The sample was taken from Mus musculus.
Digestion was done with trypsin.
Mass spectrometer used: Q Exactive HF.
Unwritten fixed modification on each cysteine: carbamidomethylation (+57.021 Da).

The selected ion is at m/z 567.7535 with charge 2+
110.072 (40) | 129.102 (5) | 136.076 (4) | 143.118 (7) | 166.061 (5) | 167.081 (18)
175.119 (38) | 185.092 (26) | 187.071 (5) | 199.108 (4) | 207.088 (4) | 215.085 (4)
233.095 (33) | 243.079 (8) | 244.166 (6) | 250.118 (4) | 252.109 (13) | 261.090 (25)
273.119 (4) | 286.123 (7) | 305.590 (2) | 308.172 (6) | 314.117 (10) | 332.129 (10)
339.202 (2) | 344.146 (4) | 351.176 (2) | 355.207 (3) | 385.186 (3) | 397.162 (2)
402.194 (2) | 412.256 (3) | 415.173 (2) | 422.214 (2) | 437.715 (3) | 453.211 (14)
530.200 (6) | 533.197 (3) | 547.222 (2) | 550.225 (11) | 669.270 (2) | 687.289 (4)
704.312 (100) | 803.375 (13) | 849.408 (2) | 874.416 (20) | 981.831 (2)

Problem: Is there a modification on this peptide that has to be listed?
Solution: No reportable modification.

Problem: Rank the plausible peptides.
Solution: {"EMAVHNYDR": "99%"}

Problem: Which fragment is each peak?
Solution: {"110.072": "imm. H", "136.076": "imm. Y", "175.119": "y1", "233.095": "a2", "243.079": "b2-H2O", "252.109": "internal HN", "261.090": "b2", "273.119": "y2-NH3", "308.172": "internal AVH", "314.117": "b3-H2O", "332.129": "b3", "344.146": "y5-NH3(2+)", "351.176": "internal VHN", "402.194": "y6(2+)", "415.173": "internal HNY", "422.214": "internal AVHN", "437.715": "y7(2+)", "453.211": "y3", "530.200": "internal HNYD", "550.225": "y4-NH3", "687.289": "y5-NH3", "704.312": "y5", "803.375": "y6", "874.416": "y7"}